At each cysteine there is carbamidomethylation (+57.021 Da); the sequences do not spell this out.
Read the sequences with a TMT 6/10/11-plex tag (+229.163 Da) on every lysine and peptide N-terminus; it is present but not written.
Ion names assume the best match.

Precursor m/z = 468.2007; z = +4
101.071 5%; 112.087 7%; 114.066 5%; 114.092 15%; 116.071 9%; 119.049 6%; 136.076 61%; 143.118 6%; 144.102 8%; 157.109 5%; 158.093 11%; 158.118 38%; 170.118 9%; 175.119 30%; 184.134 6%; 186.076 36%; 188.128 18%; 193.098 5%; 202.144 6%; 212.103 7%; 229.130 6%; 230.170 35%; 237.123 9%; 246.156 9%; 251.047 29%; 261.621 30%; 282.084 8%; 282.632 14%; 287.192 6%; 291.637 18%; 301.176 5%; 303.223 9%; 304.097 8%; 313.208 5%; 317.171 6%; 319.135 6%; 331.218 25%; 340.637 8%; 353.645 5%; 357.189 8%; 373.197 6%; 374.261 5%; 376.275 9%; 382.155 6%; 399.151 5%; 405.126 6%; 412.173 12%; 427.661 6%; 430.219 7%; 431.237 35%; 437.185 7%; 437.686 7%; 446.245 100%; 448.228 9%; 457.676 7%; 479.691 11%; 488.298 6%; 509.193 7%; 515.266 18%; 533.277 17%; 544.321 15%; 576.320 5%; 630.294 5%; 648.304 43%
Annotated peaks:
b2 446.245
imm Y 136.076
b4 648.304
y4 431.237
cleaved tag 230.170
y1 175.119
b1 331.218
b3-H2O 515.266
b3 533.277
y5 544.321
y1-NH3 158.093
y8^2+ 479.691
a1 303.223
y2 246.156
y3-NH3 357.189
y6-NH3^2+ 340.637
imm R-NH3 112.087
y2-NH3 229.130
y1-H2O 157.109
b4-H2O 630.294
imm Q 101.071
Putative peptide: TDSDTYTCDIGQAR and a calcium ion in place of two protons (+37.947 Da), position not fixed by the fragments (highly likely)
From protein: Obscurin (Obscn, A2AAJ9)
Position in protein: 3412-3425
Species: Mus musculus

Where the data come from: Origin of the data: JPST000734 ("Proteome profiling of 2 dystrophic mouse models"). Origin (species): Mus musculus. Sample conditions: strain: C57BL/6 background; material: tibialis anterior muscle; health: mixed: healthy and Duchenne muscular dystrophy models; multiplexed genotypes: wild type, mdx, mdx52 (3 mice each); fraction: IEF fraction 07. The digesting enzyme was trypsin. Instrument used: Q Exactive. Fragmentation used: HCD.